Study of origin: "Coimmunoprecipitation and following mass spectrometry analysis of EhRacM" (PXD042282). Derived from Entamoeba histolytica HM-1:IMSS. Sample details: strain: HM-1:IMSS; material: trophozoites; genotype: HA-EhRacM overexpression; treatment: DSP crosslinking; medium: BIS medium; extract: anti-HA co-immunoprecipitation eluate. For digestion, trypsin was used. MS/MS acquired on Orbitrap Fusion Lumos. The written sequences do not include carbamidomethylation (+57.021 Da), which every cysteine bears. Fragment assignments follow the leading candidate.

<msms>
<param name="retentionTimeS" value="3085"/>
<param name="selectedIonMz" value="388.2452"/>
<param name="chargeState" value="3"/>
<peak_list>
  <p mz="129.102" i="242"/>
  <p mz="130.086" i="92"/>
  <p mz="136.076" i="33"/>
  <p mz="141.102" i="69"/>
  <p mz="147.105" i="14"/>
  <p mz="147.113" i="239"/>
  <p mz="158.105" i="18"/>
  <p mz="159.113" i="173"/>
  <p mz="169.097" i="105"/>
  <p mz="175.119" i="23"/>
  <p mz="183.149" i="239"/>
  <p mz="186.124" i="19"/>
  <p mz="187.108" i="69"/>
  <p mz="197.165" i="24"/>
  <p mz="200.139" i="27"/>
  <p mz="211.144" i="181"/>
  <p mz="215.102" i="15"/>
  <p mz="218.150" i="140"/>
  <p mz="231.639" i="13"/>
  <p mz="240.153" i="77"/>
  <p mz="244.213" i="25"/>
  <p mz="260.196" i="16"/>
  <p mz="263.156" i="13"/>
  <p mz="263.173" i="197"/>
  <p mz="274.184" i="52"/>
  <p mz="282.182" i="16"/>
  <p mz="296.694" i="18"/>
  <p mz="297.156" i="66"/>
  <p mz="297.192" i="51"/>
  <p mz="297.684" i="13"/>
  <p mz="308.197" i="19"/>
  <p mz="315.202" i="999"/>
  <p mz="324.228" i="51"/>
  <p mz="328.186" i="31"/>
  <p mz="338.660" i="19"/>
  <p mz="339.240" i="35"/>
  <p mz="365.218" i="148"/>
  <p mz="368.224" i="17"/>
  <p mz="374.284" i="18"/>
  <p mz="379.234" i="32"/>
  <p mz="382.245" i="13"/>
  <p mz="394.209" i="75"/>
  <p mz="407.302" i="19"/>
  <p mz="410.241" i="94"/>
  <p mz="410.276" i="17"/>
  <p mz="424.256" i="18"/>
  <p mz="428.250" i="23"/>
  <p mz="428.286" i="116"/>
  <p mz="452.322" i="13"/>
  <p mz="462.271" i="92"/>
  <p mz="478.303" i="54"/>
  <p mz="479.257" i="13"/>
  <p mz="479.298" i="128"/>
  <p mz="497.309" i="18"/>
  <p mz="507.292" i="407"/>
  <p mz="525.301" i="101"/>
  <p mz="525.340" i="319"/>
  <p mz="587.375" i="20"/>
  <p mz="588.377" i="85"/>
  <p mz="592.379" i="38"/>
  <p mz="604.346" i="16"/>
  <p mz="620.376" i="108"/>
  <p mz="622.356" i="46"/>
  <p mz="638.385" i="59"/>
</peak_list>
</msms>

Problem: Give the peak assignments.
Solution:
* 315.20 = y3
* 507.29 = b5-H2O
* 525.34 = y5
* 129.10 = y1-H2O
* 183.15 = PL-CO internal
* 147.11 = y1
* 263.17 = y5^2
* 211.14 = PL internal
* 218.15 = y2
* 428.29 = y4
* 620.38 = b6-H2O
* 169.10 = PA internal
* 525.30 = b5
* 130.09 = y1-NH3
* 394.21 = b4-H2O
* 141.10 = PA-CO internal
* 297.16 = b3-H2O
* 638.39 = b6
* 324.23 = PLL internal
* 297.19 = y3-H2O
* 339.24 = KPL internal
* 379.23 = PLPA internal
* 200.14 = y2-H2O
* 186.12 = GK internal
* 308.20 = PLP internal
* 158.11 = y3^2
* 497.31 = a5
* 410.28 = y4-H2O
* 368.22 = b7^2
* 282.18 = LPA internal
* 263.16 = b5^2
* 452.32 = KPLL internal
* 382.25 = prec-H2O^3

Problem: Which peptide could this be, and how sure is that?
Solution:
#1 EGKPLLPLPAK: 0.99

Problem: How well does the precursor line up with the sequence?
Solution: That is an error of +1.4 ppm, since the calculated m/z is 388.2447.

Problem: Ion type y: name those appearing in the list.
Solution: y1, y2, y3, y4 and y5.

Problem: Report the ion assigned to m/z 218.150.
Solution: The ion y2 gives the peak at m/z 218.150; it corresponds to the last 2 residues (AK), charge 1+.

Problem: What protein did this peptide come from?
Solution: Large ribosomal subunit protein eL21 (RPL21, P38653), residues 125 to 135; number of other genes with the same peptide: 1.